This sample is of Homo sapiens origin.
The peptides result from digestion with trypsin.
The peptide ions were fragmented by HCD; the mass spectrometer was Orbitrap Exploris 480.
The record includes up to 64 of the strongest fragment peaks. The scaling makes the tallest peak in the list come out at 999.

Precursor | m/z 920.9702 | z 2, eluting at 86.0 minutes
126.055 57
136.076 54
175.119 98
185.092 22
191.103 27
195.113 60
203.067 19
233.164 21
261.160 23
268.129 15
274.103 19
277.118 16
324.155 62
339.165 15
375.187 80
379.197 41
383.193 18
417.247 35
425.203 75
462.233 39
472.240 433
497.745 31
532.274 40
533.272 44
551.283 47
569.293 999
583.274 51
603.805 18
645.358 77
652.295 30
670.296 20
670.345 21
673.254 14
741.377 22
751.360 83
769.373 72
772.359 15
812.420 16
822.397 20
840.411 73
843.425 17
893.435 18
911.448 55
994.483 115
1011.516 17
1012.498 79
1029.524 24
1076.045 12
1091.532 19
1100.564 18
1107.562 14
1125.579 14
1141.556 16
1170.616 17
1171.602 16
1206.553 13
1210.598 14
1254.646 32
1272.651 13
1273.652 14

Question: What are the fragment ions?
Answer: {"191.103": "y(2)", "375.187": "y(4)", "472.240": "y(5)", "569.293": "y(6)", "670.345": "y(7)", "741.377": "y(8)", "812.420": "y(9)", "261.160": "b(2)", "843.425": "b(8)", "1029.524": "b(10)", "1100.564": "b(11)", "1171.602": "b(12)", "1272.651": "b(13)", "551.283": "y(6)-H2O", "1011.516": "b(10)-H2O", "1254.646": "b(13)-H2O", "233.164": "a(2)", "185.092": "int(PS)", "195.113": "int(PP)", "324.155": "int(PPE)", "379.197": "int(PPPS)", "383.193": "int(PPST)", "425.203": "int(PPET)", "583.274": "int(PPETSA)", "1273.652": "b(13) M+1"}

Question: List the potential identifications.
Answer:
  IFPPETSASVAATPPPSTA, almost certain, 99%

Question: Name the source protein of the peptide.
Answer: Poly [ADP-ribose] polymerase 1 (PARP1, P09874), residues 356 to 374.

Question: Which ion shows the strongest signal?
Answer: The identity of the m/z 569.293 peak is y(6): the last 6 residues (PPPSTA), charge 1+.

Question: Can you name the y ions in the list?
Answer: y2, y4, y5, y6, y7, y8 and y9.